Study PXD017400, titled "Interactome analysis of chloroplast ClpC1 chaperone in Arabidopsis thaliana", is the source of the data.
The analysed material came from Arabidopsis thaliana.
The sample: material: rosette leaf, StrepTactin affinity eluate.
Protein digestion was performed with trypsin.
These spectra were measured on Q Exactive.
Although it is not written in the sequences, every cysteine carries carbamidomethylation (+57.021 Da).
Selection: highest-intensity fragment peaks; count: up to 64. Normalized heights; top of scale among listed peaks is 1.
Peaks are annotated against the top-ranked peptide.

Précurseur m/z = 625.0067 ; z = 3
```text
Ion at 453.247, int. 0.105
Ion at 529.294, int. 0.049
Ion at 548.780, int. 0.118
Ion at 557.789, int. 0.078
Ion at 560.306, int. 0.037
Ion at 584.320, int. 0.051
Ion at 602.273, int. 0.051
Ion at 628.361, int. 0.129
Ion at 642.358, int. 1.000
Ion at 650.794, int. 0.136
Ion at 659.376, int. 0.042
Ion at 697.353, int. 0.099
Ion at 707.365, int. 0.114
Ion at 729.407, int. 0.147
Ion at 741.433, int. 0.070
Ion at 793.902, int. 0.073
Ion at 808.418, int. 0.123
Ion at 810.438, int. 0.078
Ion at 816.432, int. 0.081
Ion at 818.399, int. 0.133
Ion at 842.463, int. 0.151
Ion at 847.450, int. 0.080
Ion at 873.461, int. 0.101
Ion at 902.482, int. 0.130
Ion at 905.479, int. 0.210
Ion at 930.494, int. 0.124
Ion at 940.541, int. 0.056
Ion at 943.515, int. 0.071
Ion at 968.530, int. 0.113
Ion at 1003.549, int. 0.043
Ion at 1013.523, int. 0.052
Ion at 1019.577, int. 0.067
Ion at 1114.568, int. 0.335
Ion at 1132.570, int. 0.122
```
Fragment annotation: 529.29 [b4]; 557.79 [b11-H2O++]; 628.36 [b5]; 642.36 [y5]; 729.41 [b6]; 741.43 [y6]; 793.90 [y15-NH3++]; 816.43 [b7]; 842.46 [y7]; 873.46 [b8]; 902.48 [a9]; 930.49 [b9]; 943.52 [y8]; 1013.52 [b10-H2O]; 1114.57 [b11-H2O]; 1132.57 [b11]
Call: RIVCVTSGGTTVPLEQR - very strong, 99%
Chemical formula: C78H137N25O26S; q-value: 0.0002; Measured neutral mass: 1871.998 Da; Residues whose order the peaks leave open: R1-C4, P13-R17